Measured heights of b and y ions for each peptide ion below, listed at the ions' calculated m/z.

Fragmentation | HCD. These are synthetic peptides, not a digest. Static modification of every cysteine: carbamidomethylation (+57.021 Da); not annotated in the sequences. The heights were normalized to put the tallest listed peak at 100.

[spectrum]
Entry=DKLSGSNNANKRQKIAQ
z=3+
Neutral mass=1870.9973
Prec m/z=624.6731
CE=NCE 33
147.076   17 y1
218.114   12 y2
244.129   38 b2
294.179   1 y5²⁺
331.198   1 y3
357.213   27 b3
436.277   1 y7²⁺
444.245   4 b4
459.293   2 y4
493.299   1 y8²⁺
501.267   1 b5
528.817   1 y9²⁺
585.839   2 y10²⁺
587.351   1 y5
588.299   1 b6
642.860   5 y11²⁺
686.376   8 y12²⁺
702.342   1 b7
714.887   27 y13²⁺
743.452   3 y6
758.403   100 y14²⁺
771.411   3 b14²⁺
814.945   69 y15²⁺
816.385   1 b8
827.953   3 b15²⁺
863.471   4 b16²⁺
871.547   1 y7
887.422   1 b9
985.590   2 y8
1056.627   1 y9
1170.670   1 y10

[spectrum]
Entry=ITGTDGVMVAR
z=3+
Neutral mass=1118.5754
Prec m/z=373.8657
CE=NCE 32
175.119   42 y1
215.139   5 b2
238.636   2 y4²⁺
246.156   22 y2
345.224   44 y3
476.265   100 y4
545.257   2 b6
575.333   9 y5
632.355   4 y6

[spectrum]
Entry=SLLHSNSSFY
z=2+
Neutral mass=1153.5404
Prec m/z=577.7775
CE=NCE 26
182.081   100 y1
201.123   6 b2
329.150   55 y2
413.706   3 b8²⁺
451.266   7 b4
487.241   6 b9²⁺
538.298   2 b5
652.341   8 b6
739.373   16 b7
826.405   58 b8
954.432   8 y8
973.474   57 b9

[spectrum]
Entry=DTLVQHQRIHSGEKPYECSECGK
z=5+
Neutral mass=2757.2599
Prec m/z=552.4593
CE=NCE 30
147.113   69 y1
204.134   39 y2
217.082   100 b2
364.165   56 y3
493.208   23 y4
501.255   14 b13³⁺
556.564   12 y14³⁺
565.218   40 y9²⁺
580.240   60 y5
688.979   32 y17³⁺
734.665   100 y18³⁺
740.270   53 y6
765.814   29 y13²⁺
777.352   71 y19³⁺
869.313   36 y7
1129.429   18 y9

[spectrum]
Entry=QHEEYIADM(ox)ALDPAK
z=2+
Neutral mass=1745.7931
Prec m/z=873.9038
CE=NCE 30
147.113   14 y1
218.150   6 y2
266.125   20 b2
315.203   100 y3
395.167   14 b3
430.230   25 y4
614.351   6 y6
659.293   5 b11²⁺
687.273   5 b5
761.386   12 y7
800.357   5 b6
809.875   16 y14²⁺
876.413   14 y8
947.450   42 y9
1060.534   20 y10
1223.598   17 y11
1352.640   16 y12
1481.683   18 y13

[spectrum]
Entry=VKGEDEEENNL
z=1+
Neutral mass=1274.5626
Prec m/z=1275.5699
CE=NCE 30
228.171   16 b2
414.235   15 b4
529.262   57 b5
658.304   53 b6
787.347   66 b7
916.389   100 b8
1030.432   80 b9
1048.406   14 y9
1144.475   67 b10
1176.501   30 y10

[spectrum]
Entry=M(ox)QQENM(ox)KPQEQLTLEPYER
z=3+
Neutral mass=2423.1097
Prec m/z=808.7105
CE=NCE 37
175.119   25 y1
276.101   26 b2
282.642   2 y4²⁺
304.162   4 y2
404.160   13 b3
454.230   1 y7²⁺
467.225   5 y3
533.202   4 b4
564.278   100 y4
638.768   1 b10²⁺
693.320   29 y5
751.878   4 y12²⁺
794.281   3 b6
806.404   30 y6
815.925   4 y13²⁺
889.443   3 y14²⁺
907.452   64 y7
946.465   1 y15²⁺
1020.536   31 y8
1147.487   1 b9
1148.595   14 y9
1277.637   11 y10
1405.696   5 y11
1502.749   40 y12
1630.844   1 y13

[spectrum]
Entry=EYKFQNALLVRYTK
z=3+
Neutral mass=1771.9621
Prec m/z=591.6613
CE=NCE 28
147.113   18 y1
248.160   5 y2
293.113   7 b2
333.700   5 y5²⁺
390.242   19 y6²⁺
405.693   4 b6²⁺
411.224   5 y3
421.208   2 b3
441.211   10 b7²⁺
446.784   17 y7²⁺
482.303   9 y8²⁺
497.753   2 b8²⁺
539.324   14 y9²⁺
554.295   2 b9²⁺
567.325   18 y4
568.277   4 b4
603.354   29 y10²⁺
666.393   59 y5
676.888   100 y11²⁺
681.880   2 b11²⁺
696.335   2 b5
740.935   72 y12²⁺
779.477   93 y6
810.378   4 b6
813.936   10 b13²⁺
822.467   6 y13²⁺
881.415   12 b7
892.561   34 y7
963.599   7 y8
994.499   4 b8
1077.641   6 y9

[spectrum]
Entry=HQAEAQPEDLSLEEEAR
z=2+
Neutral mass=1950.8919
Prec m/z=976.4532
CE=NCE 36
175.119   16 y1
246.156   25 y2
266.125   72 b2
337.162   16 b3
375.199   10 y3
466.204   22 b4
504.241   19 y4
537.242   18 b5
633.284   6 y5
665.300   19 b6
746.368   5 y6
833.400   14 y7
946.484   59 y8
1006.422   3 b9
1061.511   14 y9
1119.506   2 b10
1190.554   4 y10
1287.606   100 y11
1415.665   7 y12
1486.702   23 y13
1615.745   9 y14
1686.782   31 y15
1814.840   4 y16